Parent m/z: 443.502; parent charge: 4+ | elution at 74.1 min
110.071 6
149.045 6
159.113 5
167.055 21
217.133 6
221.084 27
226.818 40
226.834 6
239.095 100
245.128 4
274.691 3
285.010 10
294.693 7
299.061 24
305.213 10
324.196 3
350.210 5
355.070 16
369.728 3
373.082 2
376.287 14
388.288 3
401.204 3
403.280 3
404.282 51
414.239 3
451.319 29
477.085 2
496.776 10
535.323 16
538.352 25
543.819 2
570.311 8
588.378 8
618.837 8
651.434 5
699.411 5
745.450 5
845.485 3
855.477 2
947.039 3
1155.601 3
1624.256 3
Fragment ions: 451.319: y1 +K(+304.21); 588.378: y2 +H; 294.693: y2^2; 845.485: y4 +EQ; 496.776: y5^2 +F; 570.311: y6^2 +F; 618.837: y7^2 +P; 404.282: b1 +(+304.21)-V; 535.323: b2 +M; 699.411: y3-NH3; 350.210: y3-NH3^2; 414.239: y4-H2O^2; 376.287: a1; 110.071: imm(H); 305.213: cleaved tag
Peptide: (+304.21)-VMPFFEQHK(+304.21) - 99%
Modifications: a TMTpro tag on the N-terminus and a TMTpro tag on K9
Chemical formula: C71[13C]14H129N15[15N]4O19S
Calculated mass: 1769.9784 Da
Intensity explained: 35%
Measured neutral mass: 1769.979 Da

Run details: Peptides were generated by digestion with trypsin. For these measurements the instrument was Orbitrap Fusion Lumos.